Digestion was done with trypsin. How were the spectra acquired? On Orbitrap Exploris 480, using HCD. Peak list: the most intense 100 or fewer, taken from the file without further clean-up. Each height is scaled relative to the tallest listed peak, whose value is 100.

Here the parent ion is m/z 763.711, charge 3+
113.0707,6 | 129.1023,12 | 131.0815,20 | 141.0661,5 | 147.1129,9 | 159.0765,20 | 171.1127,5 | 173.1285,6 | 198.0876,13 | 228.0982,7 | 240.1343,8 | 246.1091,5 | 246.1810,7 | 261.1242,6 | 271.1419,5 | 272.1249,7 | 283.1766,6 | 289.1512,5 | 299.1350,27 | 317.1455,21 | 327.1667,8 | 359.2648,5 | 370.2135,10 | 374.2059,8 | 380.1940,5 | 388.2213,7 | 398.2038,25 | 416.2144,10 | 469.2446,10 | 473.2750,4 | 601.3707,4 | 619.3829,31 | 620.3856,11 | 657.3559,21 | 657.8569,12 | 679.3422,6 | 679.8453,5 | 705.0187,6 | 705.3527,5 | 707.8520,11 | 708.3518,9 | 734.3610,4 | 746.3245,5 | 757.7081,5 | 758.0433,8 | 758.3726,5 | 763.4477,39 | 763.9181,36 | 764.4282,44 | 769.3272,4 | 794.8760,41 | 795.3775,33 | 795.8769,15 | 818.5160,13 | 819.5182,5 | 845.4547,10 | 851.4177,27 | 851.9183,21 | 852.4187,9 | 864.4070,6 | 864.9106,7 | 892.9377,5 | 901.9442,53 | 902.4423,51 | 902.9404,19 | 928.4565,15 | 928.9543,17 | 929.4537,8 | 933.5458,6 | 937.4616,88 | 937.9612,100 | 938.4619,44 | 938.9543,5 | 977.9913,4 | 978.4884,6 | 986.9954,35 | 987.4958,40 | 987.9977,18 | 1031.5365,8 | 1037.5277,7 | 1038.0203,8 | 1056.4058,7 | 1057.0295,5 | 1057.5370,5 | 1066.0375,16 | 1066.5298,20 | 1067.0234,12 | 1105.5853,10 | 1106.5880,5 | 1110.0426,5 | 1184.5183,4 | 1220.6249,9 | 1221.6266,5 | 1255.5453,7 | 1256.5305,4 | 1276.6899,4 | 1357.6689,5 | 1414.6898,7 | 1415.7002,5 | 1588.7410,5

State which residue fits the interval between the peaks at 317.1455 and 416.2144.
That is a gap of 99.0689, so it matches valine (V) (residue mass 99.0684).

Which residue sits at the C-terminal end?
K = lysine.

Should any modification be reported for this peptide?
Affirmative: propionamide on C9.

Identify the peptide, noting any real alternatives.
ASGTVATIC(pam)GHDGDDAKPYLVK
Confidence in the match: 0.90

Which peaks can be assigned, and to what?
y17++ M+1 = 937.9612, y17++ = 937.4616, y16++ = 901.9442, y16++ M+1 = 902.4423, y17++ M+2 = 938.4619, y14++ = 794.8760, y18++ M+1 = 987.4958, y18++ = 986.9954, y14++ M+1 = 795.3775, y5 = 619.3829, b4-H2O = 299.1350, y15++ = 851.4177, b5-H2O = 398.2038, y15++ M+1 = 851.9183, b4 = 317.1455, b2 = 159.0765, y20++ M+1 = 1066.5298, a2 = 131.0815, y16++ M+2 = 902.9404, y18++ M+2 = 987.9977, y17-H2O++ M+1 = 928.9543, y20++ = 1066.0375, y17-H2O++ = 928.4565, y14++ M+2 = 795.8769, y7 = 818.5160, b3-H2O = 198.0876, y1-H2O = 129.1023, y20++ M+2 = 1067.0234, y13++ = 707.8520, y5 M+1 = 620.3856, b6-H2O = 469.2446, y10 = 1105.5853, b5 = 416.2144, y1 = 147.1129, y15++ M+2 = 852.4187, y11 = 1220.6249, y13++ M+1 = 708.3518, y17-H2O++ M+2 = 929.4537, int(PYL) = 374.2059, y9-NH3 = 1031.5365, y19++ M+1 = 1038.0203, precursor-NH3+++ = 758.0433, a5 = 388.2213, int(SGT-H2O) = 228.0982, y19++ = 1037.5277, y2 = 246.1810, y13 = 1414.6898, y12++ = 679.3422, y8 = 933.5458, int(PY) = 261.1242, y18-NH3++ = 978.4884, y10 M+1 = 1106.5880, int(SGT) = 246.1091, y7 M+1 = 819.5182, precursor-NH3+++ M+1 = 758.3726, precursor-H2O+++ = 757.7081, y13 M+1 = 1415.7002, y3 = 359.2648, y11 M+1 = 1221.6266, y20-H2O++ = 1057.0295, a4 = 289.1512, y14 = 1588.7410, y12++ M+1 = 679.8453, int(VA) = 171.1127, y12 = 1357.6689, y20-H2O++ M+1 = 1057.5370, b2-H2O = 141.0661, y16-H2O++ = 892.9377, y18-H2O++ = 977.9913, int(PYLV) = 473.2750